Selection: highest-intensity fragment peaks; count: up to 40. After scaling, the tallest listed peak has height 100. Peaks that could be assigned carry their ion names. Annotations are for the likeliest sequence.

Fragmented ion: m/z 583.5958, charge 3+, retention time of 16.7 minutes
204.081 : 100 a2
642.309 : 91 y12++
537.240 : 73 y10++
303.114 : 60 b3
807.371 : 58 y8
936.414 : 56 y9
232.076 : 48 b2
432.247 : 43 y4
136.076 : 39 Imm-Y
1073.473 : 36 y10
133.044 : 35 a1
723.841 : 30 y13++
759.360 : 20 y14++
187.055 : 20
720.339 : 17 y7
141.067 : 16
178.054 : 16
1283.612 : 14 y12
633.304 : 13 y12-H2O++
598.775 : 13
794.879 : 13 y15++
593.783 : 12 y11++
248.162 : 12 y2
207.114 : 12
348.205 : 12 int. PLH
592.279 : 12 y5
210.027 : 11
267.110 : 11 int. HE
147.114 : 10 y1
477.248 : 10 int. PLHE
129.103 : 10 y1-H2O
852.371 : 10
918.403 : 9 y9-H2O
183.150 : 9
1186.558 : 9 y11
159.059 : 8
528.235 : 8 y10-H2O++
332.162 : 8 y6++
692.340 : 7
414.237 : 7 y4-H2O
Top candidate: C[+57.0215]AAYPLHESGAC[+57.0215]PSTK 0.99
Mods: carbamidomethylation on C1 and carbamidomethylation on C12; Share of listed intensity explained: 88%; Bond coverage: 14 of 15; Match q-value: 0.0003; Observed mass: 1747.766 Da; Residues whose order the peaks leave open: P13-S14

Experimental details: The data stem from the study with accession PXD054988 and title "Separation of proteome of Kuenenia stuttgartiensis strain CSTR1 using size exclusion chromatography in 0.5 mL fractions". In terms of species, the sample is from Candidatus Kuenenia stuttgartensis. French press lysis, SEC (Superdex 200, 100 mM ammonium bicarbonate), GAPDH internal standard, DTT/IAA, trypsin digestion, C18 desalting, nano-LC-MS/MS on Orbitrap Fusion, 60 min gradient. Digest: trypsin. Run on Orbitrap Fusion, fragmented with HCD.